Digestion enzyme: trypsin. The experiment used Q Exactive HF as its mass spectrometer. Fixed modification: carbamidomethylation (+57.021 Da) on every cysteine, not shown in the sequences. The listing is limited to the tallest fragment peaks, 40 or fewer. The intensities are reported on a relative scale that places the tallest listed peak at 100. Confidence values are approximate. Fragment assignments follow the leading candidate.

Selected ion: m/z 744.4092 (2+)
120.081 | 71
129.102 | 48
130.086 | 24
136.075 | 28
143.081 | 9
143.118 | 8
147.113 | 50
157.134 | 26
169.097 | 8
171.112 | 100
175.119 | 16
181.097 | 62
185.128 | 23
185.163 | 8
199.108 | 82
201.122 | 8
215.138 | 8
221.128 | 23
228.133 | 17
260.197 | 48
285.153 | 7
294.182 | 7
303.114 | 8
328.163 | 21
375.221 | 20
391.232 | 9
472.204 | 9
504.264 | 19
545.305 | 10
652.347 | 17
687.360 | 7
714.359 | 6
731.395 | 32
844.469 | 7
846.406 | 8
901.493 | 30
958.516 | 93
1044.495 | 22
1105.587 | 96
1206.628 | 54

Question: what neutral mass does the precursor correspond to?
1486.804 Da. Working: subtract the proton mass 1.00728 from the m/z, then multiply by 2.

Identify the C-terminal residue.
K = lysine.

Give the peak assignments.
int. GI at 171.11 | y10 at 1105.59 | y9 at 958.52 | int. PT at 199.11 | imm. F at 120.08 | int. PT-H2O at 181.10 | y11 at 1206.63 | y1 at 147.11 | y1-H2O at 129.10 | y2 at 260.20 | y6 at 731.40 | y8 at 901.49 | a2 at 157.13 | y1-NH3 at 130.09 | b2 at 185.13 | y3 at 375.22 | y4 at 504.26 | int. IN at 228.13 | y12++ at 652.35 | int. NLED at 472.20 | int. GI-CO at 143.12 | int. AP at 169.10 | int. GIN at 285.15 | y7 at 844.47 | y6-NH3 at 714.36

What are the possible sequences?
IAPTFGGINLEDIK
Certainty: 99%

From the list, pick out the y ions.
y1, y2, y3, y4, y6, y7, y8, y9, y10, y11 and y12.

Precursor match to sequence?
+0.5 ppm, based on a calculated m/z of 744.4088.

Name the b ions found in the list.
b2.